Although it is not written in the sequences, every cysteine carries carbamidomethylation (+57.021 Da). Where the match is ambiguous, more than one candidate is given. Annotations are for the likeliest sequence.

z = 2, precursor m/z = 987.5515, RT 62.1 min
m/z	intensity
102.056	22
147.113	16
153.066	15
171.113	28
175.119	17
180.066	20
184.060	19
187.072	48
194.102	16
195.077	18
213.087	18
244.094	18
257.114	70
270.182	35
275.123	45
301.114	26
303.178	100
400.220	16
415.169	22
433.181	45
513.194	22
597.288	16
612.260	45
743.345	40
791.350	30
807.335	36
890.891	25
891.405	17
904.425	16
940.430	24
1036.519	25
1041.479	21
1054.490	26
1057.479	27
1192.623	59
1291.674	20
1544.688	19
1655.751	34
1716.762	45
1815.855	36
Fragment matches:
ion	m/z
y12	1192.623
b3	270.182
b2	171.113
Imm-E	102.056
y1	147.113
Candidates:
1. VAVITGAAVGVGEGIAEAYVK (0.90)
PTMs: none
Chemical formula: C89H148N22O28
Error: +2.6 ppm
Share of listed intensity explained: 13%
Bonds covered: 4 of 20
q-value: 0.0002
Measured neutral mass: 1973.088 Da
Order not shown by the fragments: V1-A2, I4-V9, G10-V20

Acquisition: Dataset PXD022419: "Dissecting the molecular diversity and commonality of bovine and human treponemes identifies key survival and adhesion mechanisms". The sample: organism: Treponema pedis; material: cell pellet. Proteins were subjected to digestion with trypsin. MS instrument: Q Exactive.